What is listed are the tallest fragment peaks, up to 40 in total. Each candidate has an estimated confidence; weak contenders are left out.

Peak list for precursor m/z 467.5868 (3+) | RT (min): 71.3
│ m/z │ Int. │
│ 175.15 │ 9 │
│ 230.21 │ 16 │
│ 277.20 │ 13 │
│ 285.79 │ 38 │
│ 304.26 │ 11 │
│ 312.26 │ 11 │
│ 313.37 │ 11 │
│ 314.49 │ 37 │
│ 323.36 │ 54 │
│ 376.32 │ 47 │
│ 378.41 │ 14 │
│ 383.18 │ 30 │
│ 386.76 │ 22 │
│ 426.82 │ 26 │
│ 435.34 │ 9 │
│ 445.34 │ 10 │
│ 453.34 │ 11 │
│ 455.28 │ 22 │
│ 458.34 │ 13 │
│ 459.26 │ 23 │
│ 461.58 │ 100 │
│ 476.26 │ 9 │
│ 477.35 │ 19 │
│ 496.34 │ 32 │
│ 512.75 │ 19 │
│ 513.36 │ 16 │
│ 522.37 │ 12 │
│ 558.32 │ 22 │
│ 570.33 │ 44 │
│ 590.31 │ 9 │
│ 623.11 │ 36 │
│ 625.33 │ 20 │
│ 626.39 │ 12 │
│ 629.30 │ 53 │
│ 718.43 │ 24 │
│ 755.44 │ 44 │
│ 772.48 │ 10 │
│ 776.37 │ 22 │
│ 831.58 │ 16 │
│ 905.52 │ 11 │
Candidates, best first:
1. [TMT6plex]-NDVAFELAHR	almost certain
Modified residues: a TMT 6/10/11-plex tag on the N-terminus | Formula: C59[13C]4H98N17[15N]O18 | Error: -1.8 ppm | Intensity explained: 41% | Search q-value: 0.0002 | Source protein: Glycosyl hydrolase (PAPYR_11776, A0ABQ8U760) | Residues: 458-467 | Protein's organism: Paratrimastix pyriformis | Neutral mass: 1399.739 Da
Peak annotations: y1 = 175.15; y2 = 312.26; y3 = 383.18; y4 = 496.34; y5 = 625.33; y6 = 772.48; y6(2+) = 386.76; b2 = 459.26; b3 = 558.32; b4 = 629.30; b5 = 776.37; b6 = 905.52; b6(2+) = 453.34; y5-H2O(2+) = 304.26; precursor-H2O(3+) = 461.58

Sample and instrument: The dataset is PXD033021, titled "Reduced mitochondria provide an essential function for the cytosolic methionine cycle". The sample was sourced from Paratrimastix pyriformis. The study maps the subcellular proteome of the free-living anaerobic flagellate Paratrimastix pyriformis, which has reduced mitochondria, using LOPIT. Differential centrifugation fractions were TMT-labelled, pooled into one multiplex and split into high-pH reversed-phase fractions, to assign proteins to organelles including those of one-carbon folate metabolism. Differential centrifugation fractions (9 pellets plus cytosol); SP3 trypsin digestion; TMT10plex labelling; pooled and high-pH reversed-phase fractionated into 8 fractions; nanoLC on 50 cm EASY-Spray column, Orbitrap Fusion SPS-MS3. Recorded for this sample: material: cells; tmt channels: differential centrifugation subcellular fractions (LOPIT). Cleavage enzyme: trypsin. Which instrument and fragmentation? Orbitrap Fusion and CID. Low-resolution MS/MS; allow 0.5 m/z on fragment masses.